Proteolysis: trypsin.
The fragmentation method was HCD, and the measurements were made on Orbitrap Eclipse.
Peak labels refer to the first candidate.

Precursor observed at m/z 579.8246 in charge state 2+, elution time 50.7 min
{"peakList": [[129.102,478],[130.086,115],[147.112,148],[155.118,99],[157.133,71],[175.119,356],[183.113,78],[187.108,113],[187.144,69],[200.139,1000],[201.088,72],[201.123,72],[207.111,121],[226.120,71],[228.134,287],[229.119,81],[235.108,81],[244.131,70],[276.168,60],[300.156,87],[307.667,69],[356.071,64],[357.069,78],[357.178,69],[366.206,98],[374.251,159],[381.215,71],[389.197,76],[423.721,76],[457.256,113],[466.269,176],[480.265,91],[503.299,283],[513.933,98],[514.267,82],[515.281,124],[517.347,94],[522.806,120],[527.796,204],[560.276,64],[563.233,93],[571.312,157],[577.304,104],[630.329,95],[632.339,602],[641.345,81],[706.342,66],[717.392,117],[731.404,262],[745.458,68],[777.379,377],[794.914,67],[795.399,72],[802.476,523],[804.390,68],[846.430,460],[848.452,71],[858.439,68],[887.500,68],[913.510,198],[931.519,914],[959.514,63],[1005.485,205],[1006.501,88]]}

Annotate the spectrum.
| m/z | ion |
|---|---|
| 175.12 | y1 |
| 276.17 | y2 |
| 517.35 | y4 |
| 745.46 | y6 |
| 802.48 | y7 |
| 931.52 | y8 |
| 466.27 | y8++ |
| 522.81 | y9++ |
| 228.13 | b2 |
| 357.18 | b3 |
| 913.51 | y8-H2O |
| 457.26 | y8-H2O++ |
| 200.14 | a2 |
| 571.31 | parent-NH3++ |
| 300.16 | int IEG |

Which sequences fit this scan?
NIEGIDKLTR
Confidence: 0.99
Apparently also in the isolation window: FSDKVEAIDVEEAKR, charge 3, m/z 579.30; its peaks: b2 235.11, y3 374.25, y5 632.34, b6 706.34, y6 731.40, b7 777.38, y7 846.43, y8 959.51, b9 1005.49